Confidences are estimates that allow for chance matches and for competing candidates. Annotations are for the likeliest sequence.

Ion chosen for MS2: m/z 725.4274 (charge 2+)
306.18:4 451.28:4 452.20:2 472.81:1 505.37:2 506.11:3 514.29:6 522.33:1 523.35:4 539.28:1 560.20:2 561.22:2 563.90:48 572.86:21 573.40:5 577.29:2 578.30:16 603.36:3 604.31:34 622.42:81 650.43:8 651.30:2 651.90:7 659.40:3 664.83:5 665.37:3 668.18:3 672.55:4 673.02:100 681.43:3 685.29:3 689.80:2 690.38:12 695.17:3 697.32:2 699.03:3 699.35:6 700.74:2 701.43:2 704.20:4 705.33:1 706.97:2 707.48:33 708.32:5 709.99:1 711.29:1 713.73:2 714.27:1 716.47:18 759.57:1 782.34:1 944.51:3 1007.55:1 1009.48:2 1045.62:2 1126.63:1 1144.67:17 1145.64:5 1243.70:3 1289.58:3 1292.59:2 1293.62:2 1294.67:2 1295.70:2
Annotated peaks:
m/z 306.18: y3+
m/z 659.40: b4+
m/z 716.47: b5+
m/z 944.51: b7+
m/z 1045.62: b8+
m/z 1126.63: b9-H2O+
m/z 1144.67: b9+
m/z 1145.64: b9+ M+1
m/z 1243.70: b10+
Proposed peptides: {"[TMTpro]-ALGIGEVTVVTS": 0.90}
Elemental formula: C58[13C]7H113N13[15N]2O21
Precursor mass error: -0.6 ppm
Explained intensity: 11%
Backbone bonds with an ion: 6 of 11
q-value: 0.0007
Source protein: Zinc protease (KY5_5974, A0A291QHB9)
Neutral mass: 1448.840 Da
Order taken from the database: A1-I4, E6-V7, T11-S12

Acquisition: This one is from Streptomyces formicae. The sample: material: whole-cell biomass; medium: SFM agar; time: 5 days growth. Proteins were digested with trypsin. Spectra were recorded on Orbitrap Eclipse using CID fragmentation. MS2 resolution: low (0.5 m/z tolerance).